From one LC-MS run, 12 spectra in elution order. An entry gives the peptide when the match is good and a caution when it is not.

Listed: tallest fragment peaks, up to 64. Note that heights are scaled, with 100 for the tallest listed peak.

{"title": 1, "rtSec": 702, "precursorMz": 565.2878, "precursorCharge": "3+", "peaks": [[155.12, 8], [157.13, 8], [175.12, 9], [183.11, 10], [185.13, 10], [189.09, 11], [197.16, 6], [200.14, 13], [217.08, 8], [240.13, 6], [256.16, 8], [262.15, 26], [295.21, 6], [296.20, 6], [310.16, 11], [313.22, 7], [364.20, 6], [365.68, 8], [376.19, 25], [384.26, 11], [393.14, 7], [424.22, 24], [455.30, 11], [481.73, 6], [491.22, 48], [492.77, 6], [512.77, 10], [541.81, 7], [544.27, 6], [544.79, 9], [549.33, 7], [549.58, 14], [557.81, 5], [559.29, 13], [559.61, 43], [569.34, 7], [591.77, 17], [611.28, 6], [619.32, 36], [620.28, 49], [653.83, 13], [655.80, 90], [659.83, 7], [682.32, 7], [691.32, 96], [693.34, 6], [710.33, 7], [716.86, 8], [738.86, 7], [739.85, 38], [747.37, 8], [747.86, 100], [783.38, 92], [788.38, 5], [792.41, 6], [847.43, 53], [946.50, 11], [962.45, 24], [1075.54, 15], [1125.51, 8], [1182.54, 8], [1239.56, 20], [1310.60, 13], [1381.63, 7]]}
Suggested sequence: KALAAGGYDVEKN[Deamidated]NSR
Conf.: highly likely
Elemental formula: C71H116N22O26 | Bond coverage: 15 of 15
Annotation: 157.13 [int AL-CO], 175.12 [y1], 183.11 [b2-NH3], 185.13 [int AL], 200.14 [b2], 256.16 [int ALA], 262.15 [y2], 295.21 [b3-H2O], 296.20 [b3-NH3], 310.16 [y5(2+)], 313.22 [b3], 365.68 [y6-H2O(2+)], 376.19 [y3], 384.26 [b4], 393.14 [int GGYD], 424.22 [b9(2+)], 455.30 [b5], 481.73 [y8(2+)], 491.22 [y4], 559.29 [precursor-H2O(3+)], 559.61 [precursor-NH3(3+)], 569.34 [b7], 591.77 [y10(2+)], 611.28 [y11-H2O(2+)], 619.32 [y5], 620.28 [y11(2+)], 655.80 [y12(2+)], 659.83 [b13(2+)], 682.32 [y13-H2O(2+)], 691.32 [y13(2+)], 716.86 [b14(2+)], 738.86 [y14-H2O(2+)], 747.86 [y14(2+)], 783.38 [y15(2+)], 847.43 [b9], 946.50 [b10], 962.45 [y8], 1075.54 [b11], 1125.51 [y9], 1182.54 [y10], 1239.56 [y11], 1310.60 [y12], 1381.63 [y13]

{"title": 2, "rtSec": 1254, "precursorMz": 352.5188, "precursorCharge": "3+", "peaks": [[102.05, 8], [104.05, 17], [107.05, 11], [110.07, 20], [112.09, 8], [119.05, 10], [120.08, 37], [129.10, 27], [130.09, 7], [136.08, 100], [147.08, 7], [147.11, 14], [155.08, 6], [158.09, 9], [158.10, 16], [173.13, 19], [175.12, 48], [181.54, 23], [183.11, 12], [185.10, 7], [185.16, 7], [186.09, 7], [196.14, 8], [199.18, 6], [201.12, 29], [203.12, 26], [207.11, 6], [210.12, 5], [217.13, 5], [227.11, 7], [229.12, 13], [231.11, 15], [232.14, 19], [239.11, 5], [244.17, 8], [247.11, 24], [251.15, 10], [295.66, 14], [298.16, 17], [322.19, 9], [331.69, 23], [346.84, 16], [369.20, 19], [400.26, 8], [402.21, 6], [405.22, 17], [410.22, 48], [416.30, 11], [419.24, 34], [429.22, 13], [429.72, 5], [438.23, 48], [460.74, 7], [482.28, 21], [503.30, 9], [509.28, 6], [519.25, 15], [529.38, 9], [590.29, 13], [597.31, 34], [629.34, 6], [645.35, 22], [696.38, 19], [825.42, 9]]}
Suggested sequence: MVEVDLHGR
Conf.: highly likely
Elemental formula: C44H74N14O14S | Bond coverage: 7 of 8
Annotation: 102.05 [Imm-E], 104.05 [Imm-M], 110.07 [Imm-H], 112.09 [Imm-R-NH3], 158.09 [y1-NH3], 175.12 [y1], 185.10 [y3(2+)], 203.12 [a2], 231.11 [b2], 232.14 [y2], 346.84 [precursor-NH3(3+)], 369.20 [y3], 482.28 [y4], 597.31 [y5], 696.38 [y6], 825.42 [y7]

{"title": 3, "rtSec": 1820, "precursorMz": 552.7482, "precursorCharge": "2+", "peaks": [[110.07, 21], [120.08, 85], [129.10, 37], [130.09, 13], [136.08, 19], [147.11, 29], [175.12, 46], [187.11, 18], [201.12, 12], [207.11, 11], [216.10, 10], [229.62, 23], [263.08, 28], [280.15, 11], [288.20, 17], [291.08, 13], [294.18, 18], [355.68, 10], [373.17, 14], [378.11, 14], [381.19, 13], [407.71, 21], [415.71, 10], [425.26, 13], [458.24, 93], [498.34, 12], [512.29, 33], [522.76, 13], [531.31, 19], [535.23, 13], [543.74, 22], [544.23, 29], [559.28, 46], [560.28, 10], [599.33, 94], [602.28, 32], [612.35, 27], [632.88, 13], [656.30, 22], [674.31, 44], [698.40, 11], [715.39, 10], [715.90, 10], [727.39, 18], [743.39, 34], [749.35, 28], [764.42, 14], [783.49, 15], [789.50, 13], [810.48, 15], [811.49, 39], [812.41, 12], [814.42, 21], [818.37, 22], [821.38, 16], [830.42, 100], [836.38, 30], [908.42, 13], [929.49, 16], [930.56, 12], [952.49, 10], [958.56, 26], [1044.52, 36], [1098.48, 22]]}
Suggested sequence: C[Pyro-carbamidomethyl]FSQSSHLR
Conf.: more likely than not
Annotation: 110.07 [Imm-H], 120.08 [Imm-F], 175.12 [y1], 263.08 [a2], 288.20 [y2], 291.08 [b2], 355.68 [y6-NH3(2+)], 378.11 [b3], 407.71 [y7(2+)], 425.26 [y3], 512.29 [y4], 543.74 [precursor-H2O(2+)], 544.23 [precursor-NH3(2+)], 599.33 [y5], 727.39 [y6], 814.42 [y7]

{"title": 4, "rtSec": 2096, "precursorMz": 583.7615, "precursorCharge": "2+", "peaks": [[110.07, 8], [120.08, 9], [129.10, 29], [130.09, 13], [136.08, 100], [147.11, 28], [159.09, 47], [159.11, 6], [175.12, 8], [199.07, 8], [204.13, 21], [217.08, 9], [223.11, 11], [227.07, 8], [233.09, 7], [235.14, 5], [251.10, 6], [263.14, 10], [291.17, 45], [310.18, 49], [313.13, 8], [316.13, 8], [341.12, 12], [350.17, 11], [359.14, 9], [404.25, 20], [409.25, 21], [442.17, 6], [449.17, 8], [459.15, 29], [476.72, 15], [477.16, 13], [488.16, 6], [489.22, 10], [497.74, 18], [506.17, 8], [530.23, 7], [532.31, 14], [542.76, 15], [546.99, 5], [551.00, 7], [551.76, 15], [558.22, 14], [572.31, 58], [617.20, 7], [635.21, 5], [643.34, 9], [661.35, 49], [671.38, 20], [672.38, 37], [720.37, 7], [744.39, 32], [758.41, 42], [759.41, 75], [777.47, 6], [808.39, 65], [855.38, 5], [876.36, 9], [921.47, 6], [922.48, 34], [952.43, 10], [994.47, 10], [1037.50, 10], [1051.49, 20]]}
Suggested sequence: N[Deamidated]GWM[Oxidation]EQISGK
Conf.: almost certain
Elemental formula: C49H75N13O18S | Bond coverage: 9 of 9
Annotation: 129.10 [y1-H2O], 130.09 [y1-NH3], 147.11 [y1], 159.09 [Imm-W], 204.13 [y2], 291.17 [y3], 341.12 [b3-H2O], 359.14 [b3], 404.25 [y4], 442.17 [b4-CH4SO], 488.16 [b4-H2O], 489.22 [y8-NH3(2+)], 497.74 [y8(2+)], 506.17 [b4], 532.31 [y5], 551.76 [precursor-CH4SO(2+)], 617.20 [b5-H2O], 635.21 [b5], 643.34 [y6-H2O], 661.35 [y6], 744.39 [y7-CH4SO], 808.39 [y7], 876.36 [b7], 994.47 [y8], 1051.49 [y9]

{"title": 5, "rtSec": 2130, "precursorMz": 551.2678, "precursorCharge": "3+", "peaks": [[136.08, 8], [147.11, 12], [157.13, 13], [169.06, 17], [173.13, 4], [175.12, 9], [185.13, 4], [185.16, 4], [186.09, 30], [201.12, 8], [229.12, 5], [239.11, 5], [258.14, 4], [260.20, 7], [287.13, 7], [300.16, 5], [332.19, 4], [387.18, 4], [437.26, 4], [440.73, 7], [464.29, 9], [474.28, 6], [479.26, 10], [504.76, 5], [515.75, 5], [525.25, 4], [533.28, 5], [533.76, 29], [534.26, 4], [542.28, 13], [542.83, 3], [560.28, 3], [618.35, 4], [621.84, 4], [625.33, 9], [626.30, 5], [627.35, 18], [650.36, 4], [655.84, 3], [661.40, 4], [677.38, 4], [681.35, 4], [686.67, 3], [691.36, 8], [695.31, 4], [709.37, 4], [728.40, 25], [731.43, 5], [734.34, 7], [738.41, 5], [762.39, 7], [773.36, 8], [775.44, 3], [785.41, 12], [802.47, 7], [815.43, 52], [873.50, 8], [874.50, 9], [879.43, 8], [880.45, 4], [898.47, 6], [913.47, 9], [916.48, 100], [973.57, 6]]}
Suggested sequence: AITHLNNN[Deamidated]FM[Oxidation]FGQK
Conf.: about even
Next best: AITHLNN[Deamidated]NFM[Oxidation]FGQK - less likely
These differ only in where the modification sits.
Annotation (best match): 147.11 [y1], 157.13 [a2], 185.13 [b2], 258.14 [y2-NH3], 332.19 [y3], 387.18 [y6(2+)], 479.26 [y4], 626.30 [y5], 650.36 [b6], 709.37 [y6-CH4SO], 734.34 [y12(2+)], 773.36 [y6], 879.43 [b8]

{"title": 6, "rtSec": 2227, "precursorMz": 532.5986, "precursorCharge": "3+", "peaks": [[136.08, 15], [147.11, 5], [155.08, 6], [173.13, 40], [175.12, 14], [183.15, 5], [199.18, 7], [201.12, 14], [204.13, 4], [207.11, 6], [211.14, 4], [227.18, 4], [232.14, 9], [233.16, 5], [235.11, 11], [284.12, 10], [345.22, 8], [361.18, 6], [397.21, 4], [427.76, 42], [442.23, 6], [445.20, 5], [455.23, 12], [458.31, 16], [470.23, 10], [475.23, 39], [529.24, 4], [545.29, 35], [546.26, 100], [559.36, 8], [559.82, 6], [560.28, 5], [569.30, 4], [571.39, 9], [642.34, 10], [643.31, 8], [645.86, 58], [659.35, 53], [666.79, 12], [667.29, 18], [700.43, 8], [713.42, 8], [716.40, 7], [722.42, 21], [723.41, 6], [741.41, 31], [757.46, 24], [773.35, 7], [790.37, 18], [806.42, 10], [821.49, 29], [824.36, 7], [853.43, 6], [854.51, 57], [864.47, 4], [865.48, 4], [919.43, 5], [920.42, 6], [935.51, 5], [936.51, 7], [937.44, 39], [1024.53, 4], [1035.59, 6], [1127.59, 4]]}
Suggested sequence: LKNN[Deamidated]GDFFIANEGR
Conf.: more likely than not
Next best: LKN[Deamidated]NGDFFIANEGR - less likely
These differ only in where the modification sits.
Annotation (best match): 175.12 [y1], 232.14 [y2], 361.18 [y3], 475.23 [y4], 529.24 [y5-NH3], 546.26 [y5], 643.31 [b6], 659.35 [y6], 773.35 [b7-NH3], 790.37 [b7], 806.42 [y7], 919.43 [b8-H2O], 920.42 [b8-NH3], 937.44 [b8]

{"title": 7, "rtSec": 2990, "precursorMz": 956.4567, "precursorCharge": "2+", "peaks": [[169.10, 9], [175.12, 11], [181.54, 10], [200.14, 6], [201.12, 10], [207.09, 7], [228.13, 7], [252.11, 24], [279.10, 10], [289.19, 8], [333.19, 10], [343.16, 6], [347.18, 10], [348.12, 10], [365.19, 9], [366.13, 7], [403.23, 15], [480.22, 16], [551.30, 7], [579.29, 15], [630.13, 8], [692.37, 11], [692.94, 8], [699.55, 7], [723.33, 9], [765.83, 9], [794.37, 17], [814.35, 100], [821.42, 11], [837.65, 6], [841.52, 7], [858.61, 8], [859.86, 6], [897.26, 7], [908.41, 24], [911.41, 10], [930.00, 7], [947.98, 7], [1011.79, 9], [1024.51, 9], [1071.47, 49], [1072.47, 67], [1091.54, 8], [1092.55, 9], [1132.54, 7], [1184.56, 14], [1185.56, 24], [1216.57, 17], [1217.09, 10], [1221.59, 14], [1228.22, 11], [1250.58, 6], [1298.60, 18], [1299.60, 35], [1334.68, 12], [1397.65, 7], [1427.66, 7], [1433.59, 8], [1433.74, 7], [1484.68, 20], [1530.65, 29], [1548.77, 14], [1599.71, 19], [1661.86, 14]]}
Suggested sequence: LSLDGQNIYNAC[Carbamidomethyl]C[Propionamide]TLR
Conf.: more likely than not
Annotation: 175.12 [y1], 201.12 [b2], 723.33 [y5], 794.37 [y6], 908.41 [y7], 1071.47 [y8], 1184.56 [y9], 1298.60 [y10]

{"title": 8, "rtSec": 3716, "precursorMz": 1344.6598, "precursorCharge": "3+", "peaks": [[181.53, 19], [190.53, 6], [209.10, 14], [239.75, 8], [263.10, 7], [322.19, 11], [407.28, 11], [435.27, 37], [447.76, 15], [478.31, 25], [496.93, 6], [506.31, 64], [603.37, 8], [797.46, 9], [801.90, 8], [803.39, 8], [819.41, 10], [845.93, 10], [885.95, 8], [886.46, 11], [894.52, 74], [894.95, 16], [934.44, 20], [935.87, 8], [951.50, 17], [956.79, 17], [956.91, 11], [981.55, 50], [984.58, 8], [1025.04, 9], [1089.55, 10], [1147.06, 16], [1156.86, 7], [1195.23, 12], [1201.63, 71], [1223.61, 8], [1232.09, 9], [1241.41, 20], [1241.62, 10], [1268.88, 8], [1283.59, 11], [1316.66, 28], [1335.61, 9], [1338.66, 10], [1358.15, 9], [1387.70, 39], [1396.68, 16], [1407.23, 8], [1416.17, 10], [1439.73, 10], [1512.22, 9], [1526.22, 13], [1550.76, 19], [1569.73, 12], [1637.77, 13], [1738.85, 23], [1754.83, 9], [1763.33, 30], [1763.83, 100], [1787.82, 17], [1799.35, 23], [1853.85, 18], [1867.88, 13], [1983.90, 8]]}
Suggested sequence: ALIHAPPQRPQDDYSVLFEDTSYADGYSPPLNVAQR via the M+1 peak
Conf.: almost certain
Elemental formula: C180H268N48O58 | Bond coverage: 17 of 35
Annotation: 209.10 [int HA], 322.19 [int IHA], 407.28 [a4], 435.27 [b4], 447.76 [y8(2+)], 478.31 [a5], 506.31 [b5], 797.46 [y7], 801.90 [b14(2+)], 885.95 [b16-H2O(2+)], 886.46 [b16-H2O(2+)+i], 894.52 [y8], 894.95 [b16(2+)], 951.50 [b17(2+)], 981.55 [y9], 984.58 [b9], 1025.04 [b18(2+)], 1089.55 [b19(2+)], 1147.06 [b20(2+)], 1201.63 [y11], 1232.09 [b22-H2O(2+)], 1316.66 [y12], 1358.15 [b24(2+)], 1387.70 [y13], 1439.73 [b13], 1550.76 [y14], 1738.85 [y16], 1754.83 [y31-NH3(2+)], 1763.33 [y31(2+)], 1763.83 [y31(2+)+i], 1853.85 [y17]

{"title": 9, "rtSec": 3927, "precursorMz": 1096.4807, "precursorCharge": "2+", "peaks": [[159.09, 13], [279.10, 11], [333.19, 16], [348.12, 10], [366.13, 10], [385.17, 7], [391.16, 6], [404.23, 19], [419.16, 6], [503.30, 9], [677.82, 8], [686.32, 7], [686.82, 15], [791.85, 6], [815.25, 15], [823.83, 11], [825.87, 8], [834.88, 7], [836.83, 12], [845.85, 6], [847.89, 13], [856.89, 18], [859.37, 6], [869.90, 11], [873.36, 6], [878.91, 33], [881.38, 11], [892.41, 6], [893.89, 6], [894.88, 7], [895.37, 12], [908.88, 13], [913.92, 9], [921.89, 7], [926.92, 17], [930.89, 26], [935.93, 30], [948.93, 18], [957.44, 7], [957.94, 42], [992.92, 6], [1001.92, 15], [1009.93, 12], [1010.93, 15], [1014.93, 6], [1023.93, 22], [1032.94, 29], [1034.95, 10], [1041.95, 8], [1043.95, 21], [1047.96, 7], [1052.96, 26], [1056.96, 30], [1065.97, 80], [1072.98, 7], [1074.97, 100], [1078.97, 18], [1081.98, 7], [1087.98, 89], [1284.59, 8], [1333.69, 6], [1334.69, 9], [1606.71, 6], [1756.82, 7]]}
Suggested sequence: YDSAPATDGSGTALGWTVAWK, carrying a calcium ion in place of two protons (+37.947 Da) at an undetermined site
Conf.: about even
Annotation: 159.09 [Imm-W], 279.10 [b2], 333.19 [y2], 348.12 [b3-H2O], 366.13 [b3], 404.23 [y3], 419.16 [b4-H2O], 503.30 [y4], 913.92 [y18(2+)], 948.93 [y19-NH3(2+)], 957.44 [y19(2+)], 1087.98 [precursor-NH3(2+)], 1333.69 [y13], 1334.69 [y13+i]

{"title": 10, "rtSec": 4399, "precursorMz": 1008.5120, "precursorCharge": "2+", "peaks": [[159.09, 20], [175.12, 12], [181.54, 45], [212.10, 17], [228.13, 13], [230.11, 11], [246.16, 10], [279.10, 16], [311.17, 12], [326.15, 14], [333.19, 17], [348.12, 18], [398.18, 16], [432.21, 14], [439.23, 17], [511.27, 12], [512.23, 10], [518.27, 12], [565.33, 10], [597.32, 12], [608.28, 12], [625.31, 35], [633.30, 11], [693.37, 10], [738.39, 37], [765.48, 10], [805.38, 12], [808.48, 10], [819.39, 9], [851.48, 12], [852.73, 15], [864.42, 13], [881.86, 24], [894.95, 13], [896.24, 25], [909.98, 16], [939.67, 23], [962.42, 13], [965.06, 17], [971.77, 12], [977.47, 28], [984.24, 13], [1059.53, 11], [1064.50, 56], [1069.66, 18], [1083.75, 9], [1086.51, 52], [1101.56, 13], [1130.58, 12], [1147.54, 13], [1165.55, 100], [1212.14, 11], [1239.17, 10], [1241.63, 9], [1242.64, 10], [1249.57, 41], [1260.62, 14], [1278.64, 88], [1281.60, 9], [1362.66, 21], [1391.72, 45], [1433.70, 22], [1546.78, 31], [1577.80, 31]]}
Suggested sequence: INT[Dehydrated]QWLLTSGTTEANAWK
Conf.: highly likely
Elemental formula: C91H138N24O28 | Bond coverage: 10 of 17
Annotation: 159.09 [Imm-W], 212.10 [int T[Dehydrated]Q], 228.13 [b2], 311.17 [b3], 326.15 [int NT[Dehydrated]Q], 333.19 [y2], 398.18 [int T[Dehydrated]QW], 439.23 [b4], 511.27 [int T[Dehydrated]QWL], 512.23 [int NT[Dehydrated]QW], 518.27 [y4], 597.32 [a5], 608.28 [b5-NH3], 625.31 [b5], 738.39 [b6], 851.48 [b7], 894.95 [y16(2+)], 977.47 [y9], 1064.50 [y10], 1147.54 [y11-H2O], 1165.55 [y11], 1260.62 [y12-H2O], 1278.64 [y12], 1391.72 [y13], 1577.80 [y14]

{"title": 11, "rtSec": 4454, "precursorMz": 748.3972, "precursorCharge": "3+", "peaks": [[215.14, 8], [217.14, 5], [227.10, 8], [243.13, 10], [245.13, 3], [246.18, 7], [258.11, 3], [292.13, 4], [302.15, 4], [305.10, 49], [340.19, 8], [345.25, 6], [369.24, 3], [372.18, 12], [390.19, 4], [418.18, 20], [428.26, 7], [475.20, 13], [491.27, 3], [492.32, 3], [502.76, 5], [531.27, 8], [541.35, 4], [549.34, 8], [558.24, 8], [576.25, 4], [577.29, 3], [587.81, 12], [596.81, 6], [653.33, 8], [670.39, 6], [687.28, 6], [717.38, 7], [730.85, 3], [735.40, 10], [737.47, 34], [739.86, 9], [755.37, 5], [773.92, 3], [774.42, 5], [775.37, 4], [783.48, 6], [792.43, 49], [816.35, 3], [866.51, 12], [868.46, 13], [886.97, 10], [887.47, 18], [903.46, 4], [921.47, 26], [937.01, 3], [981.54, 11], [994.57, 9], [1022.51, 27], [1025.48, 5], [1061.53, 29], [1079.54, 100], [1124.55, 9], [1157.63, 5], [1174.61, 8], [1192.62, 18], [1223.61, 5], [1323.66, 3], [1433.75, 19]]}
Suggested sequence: IEEVPELPLVVEDK[Carboxymethyl]VEGYK
Conf.: less likely
Annotation: 215.14 [a2], 243.13 [b2], 372.18 [b3], 577.29 [y5-H2O], 717.38 [y12(2+)], 773.92 [y13(2+)], 774.42 [y13(2+)+i], 886.97 [y15(2+)], 887.47 [y15(2+)+i], 1025.48 [y8], 1124.55 [y9], 1223.61 [y10], 1433.75 [y12]

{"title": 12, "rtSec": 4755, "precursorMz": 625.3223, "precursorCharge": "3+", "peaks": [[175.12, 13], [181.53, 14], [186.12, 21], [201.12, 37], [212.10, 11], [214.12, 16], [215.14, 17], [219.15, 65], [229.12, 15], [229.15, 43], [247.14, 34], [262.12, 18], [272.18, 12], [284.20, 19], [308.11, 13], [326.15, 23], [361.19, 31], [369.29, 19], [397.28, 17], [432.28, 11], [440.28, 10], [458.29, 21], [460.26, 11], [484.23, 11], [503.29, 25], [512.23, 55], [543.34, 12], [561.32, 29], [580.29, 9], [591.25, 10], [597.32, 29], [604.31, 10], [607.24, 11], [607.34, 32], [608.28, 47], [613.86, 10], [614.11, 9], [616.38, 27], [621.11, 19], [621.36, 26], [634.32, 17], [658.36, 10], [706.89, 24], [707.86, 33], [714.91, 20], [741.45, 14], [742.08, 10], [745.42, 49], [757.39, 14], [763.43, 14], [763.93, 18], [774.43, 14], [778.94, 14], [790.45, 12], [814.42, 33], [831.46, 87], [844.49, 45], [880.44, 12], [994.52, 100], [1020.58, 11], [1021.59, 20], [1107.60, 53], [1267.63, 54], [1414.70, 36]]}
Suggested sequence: VFNVFC[Carbamidomethyl]LYGNVEK[Carboxymethyl]VK
Conf.: more likely than not
Next best: VFNVFC[Carbamidomethyl]LYGNVEKVK[Carboxymethyl] - less likely
These differ only in where the modification sits.
Annotation (best match): 186.12 [int NV-CO], 201.12 [int VE-CO], 214.12 [int NV], 219.15 [a2], 229.12 [int VE], 229.15 [y2-NH3], 247.14 [b2], 262.12 [int FN], 308.11 [int FC[Carbamidomethyl]], 361.19 [b3], 432.28 [y3], 460.26 [b4], 561.32 [y4], 634.32 [y10(2+)], 707.86 [y11(2+)], 757.39 [y12(2+)], 774.43 [y6], 814.42 [y13(2+)], 831.46 [y7], 880.44 [b7], 994.52 [y8], 1107.60 [y9], 1267.63 [y10], 1414.70 [y11]

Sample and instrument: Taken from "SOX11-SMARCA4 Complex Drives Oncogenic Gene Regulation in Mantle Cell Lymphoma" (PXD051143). The sample derives from Homo sapiens. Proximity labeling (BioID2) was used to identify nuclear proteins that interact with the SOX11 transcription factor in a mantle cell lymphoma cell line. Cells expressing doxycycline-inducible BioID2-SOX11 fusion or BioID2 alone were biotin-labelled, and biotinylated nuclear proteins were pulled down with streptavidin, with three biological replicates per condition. The sample: strain: JVM2; material: nuclear protein extract; genotype: BioID2-SOX11 fusion; treatment: doxycycline 0.1 ug/mL and biotin 50 uM; time: 24 h; extract: streptavidin pull-down of biotinylated proteins. Protease: trypsin. Instrument used: Orbitrap Fusion Lumos. Fragmentation used: HCD.